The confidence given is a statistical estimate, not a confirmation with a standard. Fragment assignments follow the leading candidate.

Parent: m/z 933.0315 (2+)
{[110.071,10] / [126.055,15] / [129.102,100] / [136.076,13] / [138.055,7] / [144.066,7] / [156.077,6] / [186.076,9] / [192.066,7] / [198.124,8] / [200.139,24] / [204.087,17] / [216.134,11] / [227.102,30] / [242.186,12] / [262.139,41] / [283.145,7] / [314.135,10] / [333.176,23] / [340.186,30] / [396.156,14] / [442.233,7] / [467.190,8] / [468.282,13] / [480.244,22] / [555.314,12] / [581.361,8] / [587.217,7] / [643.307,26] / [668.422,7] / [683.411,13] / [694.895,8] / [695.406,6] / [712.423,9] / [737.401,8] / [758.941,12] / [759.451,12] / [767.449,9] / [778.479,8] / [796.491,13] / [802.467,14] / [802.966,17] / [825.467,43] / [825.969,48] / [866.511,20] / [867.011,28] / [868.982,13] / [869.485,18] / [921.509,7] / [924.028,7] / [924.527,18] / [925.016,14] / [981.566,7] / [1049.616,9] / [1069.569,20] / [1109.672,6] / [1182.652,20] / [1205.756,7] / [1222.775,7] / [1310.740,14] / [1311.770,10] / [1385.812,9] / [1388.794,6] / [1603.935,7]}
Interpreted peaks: 262.139 [y(2) +KD], 333.176 [y(3) +A], 480.244 [y(4) +F], 643.307 [y(5) +Y], 1069.569 [y(9)], 1182.652 [y(10) +I], 1310.740 [y(11) +K], 712.423 [y(12)(2+) +L], 825.467 [y(14)(2+) +PE], 868.982 [y(15)(2+) +S], 216.134 [b(2) +KS], 442.233 [b(4) +PE], 555.314 [b(5) +L], 683.411 [b(6) +K], 796.491 [b(7) +I], 981.566 [b(9) +AN], 1109.672 [b(10) +K], 1385.812 [b(12) +IY], 1603.935 [b(14) +FA], 802.467 [b(14)(2+)], 866.511 [b(15)(2+) +K], 198.124 [b(2)-18], 778.479 [b(7)-18], 924.028 [precursor-18(2+)], 924.527 [precursor-17(2+)], 200.139 [int(AK)], 227.102 [int(PE)], 242.186 [int(LK)], 314.135 [int(SPE)], 340.186 [int(PEL)], 468.282 [int(PELK)], 136.076 [imm Y], 802.966 [b(14)(2+) isotope], 825.969 [y(14)(2+) isotope], 867.011 [b(15)(2+) isotope], 869.485 [y(15)(2+) isotope]
Assignment: KSPELKIANKIYFAKD, very strong, 99%
PTMs: none
Monoisotopic mass: 1864.0458 Da
Share of listed intensity explained: 65%
Backbone bonds with an ion: 13 of 15
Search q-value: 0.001
Source protein: Serine protease inhibitor 3/4 isoform X1 (LOC103518206, A0A3Q0JCE8)
Residues: 64-79
Precursor neutral mass: 1864.048 Da

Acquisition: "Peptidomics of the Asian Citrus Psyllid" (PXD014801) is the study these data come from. Organism: Diaphorina citri. The workflow contained no protease digestion step. The instrument was Orbitrap Fusion Lumos.